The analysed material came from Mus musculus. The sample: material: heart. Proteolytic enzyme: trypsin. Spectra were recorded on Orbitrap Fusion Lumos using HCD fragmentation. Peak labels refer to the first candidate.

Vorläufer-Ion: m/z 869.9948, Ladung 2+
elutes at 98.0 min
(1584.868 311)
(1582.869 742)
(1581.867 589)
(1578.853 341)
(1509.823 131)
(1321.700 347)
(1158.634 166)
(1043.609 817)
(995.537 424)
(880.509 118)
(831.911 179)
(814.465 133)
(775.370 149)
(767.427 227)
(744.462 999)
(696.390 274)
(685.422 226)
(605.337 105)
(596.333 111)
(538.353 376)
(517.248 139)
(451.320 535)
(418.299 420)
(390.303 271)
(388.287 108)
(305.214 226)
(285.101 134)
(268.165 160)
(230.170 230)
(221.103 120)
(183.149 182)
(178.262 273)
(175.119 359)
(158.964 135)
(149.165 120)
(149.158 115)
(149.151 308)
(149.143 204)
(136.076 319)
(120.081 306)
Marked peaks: 744.462 -> y6 | 1043.609 -> y9 | 995.537 -> b6 | 418.299 -> b1 | 175.119 -> y1 | 1321.700 -> y11 | 136.076 -> imm. Y | 696.390 -> b3 | 390.303 -> a1 | 767.427 -> b4 | 305.214 -> whole tag | 1158.634 -> y10 | 880.509 -> b5
Top candidate: [TMTpro]-IYDALDITLIER - highly likely
Calculated monoisotopic mass: 1737.9837 Da; Bonds covered: 7 of 11; Protein: Arginine--tRNA ligase, cytoplasmic (Rars1, Q9D0I9); Residues: 322-333; Neutral mass: 1737.975 Da; Stretches of unproven order: I7-E11